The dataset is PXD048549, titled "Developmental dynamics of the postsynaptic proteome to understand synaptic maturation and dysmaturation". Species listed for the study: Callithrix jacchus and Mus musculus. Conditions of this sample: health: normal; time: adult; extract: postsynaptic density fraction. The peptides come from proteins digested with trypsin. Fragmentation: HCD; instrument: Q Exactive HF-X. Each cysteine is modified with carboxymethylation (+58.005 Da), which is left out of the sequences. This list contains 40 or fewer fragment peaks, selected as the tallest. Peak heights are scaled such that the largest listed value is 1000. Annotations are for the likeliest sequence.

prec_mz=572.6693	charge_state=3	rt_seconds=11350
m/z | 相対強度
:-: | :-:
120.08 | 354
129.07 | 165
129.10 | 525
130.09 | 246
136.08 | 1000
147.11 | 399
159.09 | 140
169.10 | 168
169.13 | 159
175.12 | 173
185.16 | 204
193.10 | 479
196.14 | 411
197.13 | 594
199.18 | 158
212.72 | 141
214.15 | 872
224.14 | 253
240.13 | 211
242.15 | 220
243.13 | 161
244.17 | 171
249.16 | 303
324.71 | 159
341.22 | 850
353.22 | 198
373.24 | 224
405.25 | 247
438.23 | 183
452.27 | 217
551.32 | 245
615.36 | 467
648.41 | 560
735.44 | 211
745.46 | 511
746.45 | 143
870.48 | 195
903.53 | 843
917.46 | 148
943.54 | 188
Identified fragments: 147.11 y1; 244.17 y2; 341.22 y3; 648.41 y6; 324.71 y6^2+; 745.46 y7; 373.24 y7^2+; 903.53 y9; 452.27 y9^2+; 551.32 y11^2+; 615.36 b5; 870.48 b8; 129.10 y1-H2O; 130.09 y1-NH3; 197.13 b2-H2O; 405.25 internal PPPL; 120.08 imm F
Peptide matches:
  LTRPFPTGTPPPLPPK (confident, 99%)
Calculated mass: 1714.9770 Da
Precursor error: +5.3 ppm
Share of listed intensity explained: 52%
Bonds covered: 8 of 15